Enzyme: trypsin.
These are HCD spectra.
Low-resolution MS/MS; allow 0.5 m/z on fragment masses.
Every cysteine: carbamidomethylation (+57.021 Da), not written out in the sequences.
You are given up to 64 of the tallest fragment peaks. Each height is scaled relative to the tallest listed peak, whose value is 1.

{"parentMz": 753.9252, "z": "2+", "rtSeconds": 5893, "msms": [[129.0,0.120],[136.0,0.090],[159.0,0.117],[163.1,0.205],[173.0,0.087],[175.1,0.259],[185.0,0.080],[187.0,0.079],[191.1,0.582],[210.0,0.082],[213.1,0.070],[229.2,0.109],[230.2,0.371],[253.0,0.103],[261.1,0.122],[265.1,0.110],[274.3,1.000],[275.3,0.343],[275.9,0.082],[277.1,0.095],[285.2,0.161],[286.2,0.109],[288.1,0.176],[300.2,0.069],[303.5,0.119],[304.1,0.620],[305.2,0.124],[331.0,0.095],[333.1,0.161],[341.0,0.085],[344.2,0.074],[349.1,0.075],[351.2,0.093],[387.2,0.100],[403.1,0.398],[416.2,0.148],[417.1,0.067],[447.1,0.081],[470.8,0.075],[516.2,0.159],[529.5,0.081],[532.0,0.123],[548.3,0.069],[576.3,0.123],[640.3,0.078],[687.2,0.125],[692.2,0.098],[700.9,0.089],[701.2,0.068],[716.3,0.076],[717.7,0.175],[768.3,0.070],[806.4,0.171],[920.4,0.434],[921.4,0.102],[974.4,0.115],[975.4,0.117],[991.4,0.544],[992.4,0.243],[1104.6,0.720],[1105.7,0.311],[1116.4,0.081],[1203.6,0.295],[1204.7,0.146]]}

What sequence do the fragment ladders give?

Taking the precursor at m/z 753.9252 with its charge of 2+, we get a neutral mass of 1505.836 Da.

y series, C-terminal end first, starting from the mass of water plus a proton (19.018):
y1 175.1: +156.1 = R
y2 288.1: +113.0 = L/I
y3 416.2: +128.1 = K/Q
y5 692.2: +276.0 = a gap that may be E + F, or E + M(+15.99), or L/I + Y (this step gives no order)
y6 806.4: +114.2 = N
y7 920.4: +114.0 = N
y8 991.4: +71.0 = A
y9 1104.6: +113.2 = L/I
y10 1203.6: +99.0 = V
Last y -> MH+ (whole peptide): 303.2 = a gap that may be F + R, or M(+15.99) + R (this step gives no order)

b ladder, read from the N-terminal end, beginning with a proton (1.007):
b? 191.1: +190.1 = a stretch that the mass alone does not identify
b? 304.1: +113.0 = L/I
b? 403.1: +99.0 = V
b? 516.2: +113.1 = L/I
b? 701.2: +185.0 = a gap that may be A + N, or G + K/Q (this step gives no order)

Partial sequence: [190.1 Da]LVLANN[276.0 Da](K/Q)LR. L = Leu or Ile.

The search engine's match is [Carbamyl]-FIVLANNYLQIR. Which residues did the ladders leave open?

Gap 190.1 -> [Carbamyl]-F (190.074)
Gap 276.0 -> YL (276.147)
Peptide mass: 1505.835 Da (calculated).

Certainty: high, 90%
Assignments: 136.0 (Imm-Y), 163.1 (a1), 175.1 (y1), 191.1 (b1), 288.1 (y2), 304.1 (b2), 403.1 (b3), 416.2 (y3), 516.2 (b4), 692.2 (y5), 701.2 (b6), 806.4 (y6), 920.4 (y7), 921.4 (y7 M+1), 974.4 (y8-NH3), 991.4 (y8), 992.4 (y8 M+1), 1104.6 (y9), 1105.7 (y9 M+1), 1203.6 (y10), 1204.7 (y10 M+1)